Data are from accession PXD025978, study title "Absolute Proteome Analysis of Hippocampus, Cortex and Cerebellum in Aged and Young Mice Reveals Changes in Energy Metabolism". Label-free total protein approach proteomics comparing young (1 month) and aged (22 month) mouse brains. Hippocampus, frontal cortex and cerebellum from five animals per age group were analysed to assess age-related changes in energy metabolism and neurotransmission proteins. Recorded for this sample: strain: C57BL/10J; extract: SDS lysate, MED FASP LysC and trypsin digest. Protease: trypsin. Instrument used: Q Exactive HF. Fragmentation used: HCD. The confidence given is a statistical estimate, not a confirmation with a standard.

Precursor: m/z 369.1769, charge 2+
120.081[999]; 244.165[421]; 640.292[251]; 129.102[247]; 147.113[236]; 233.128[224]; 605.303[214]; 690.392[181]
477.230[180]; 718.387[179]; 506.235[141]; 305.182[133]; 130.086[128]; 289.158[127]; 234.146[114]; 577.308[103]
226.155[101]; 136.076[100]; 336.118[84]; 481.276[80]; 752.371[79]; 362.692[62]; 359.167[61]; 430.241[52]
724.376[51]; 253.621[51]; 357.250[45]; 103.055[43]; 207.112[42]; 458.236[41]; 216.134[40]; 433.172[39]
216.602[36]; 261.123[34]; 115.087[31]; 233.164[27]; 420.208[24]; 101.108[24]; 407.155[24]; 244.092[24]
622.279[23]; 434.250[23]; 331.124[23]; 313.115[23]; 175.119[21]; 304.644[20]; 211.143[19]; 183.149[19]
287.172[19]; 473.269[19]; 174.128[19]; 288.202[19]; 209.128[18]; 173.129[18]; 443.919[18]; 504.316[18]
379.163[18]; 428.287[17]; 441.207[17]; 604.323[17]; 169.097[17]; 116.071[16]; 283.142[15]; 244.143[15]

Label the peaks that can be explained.
147.113	y1
234.146	y2
305.182	y3
420.208	y4
477.230	y5
640.292	y6
261.123	b2
433.172	b4
129.102	y1-H2O
130.086	y1-NH3
216.134	y2-H2O
287.172	y3-H2O
622.279	y6-H2O
233.128	a2
244.092	internal-GDA
331.124	internal-GDAS
336.118	internal-YGD
407.155	internal-YGDA
101.108	immonium K
136.076	immonium Y

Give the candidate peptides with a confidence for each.
1) PYGDASK (confidence 0.99)

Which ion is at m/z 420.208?
m/z 420.208 is labelled y4, which refers to the last 4 residues (DASK), charge 1+.

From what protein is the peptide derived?
Neuron-specific calcium-binding protein hippocalcin (Hpca, P84075), residues 57 to 63 (not unique: other genes encoding it, 4).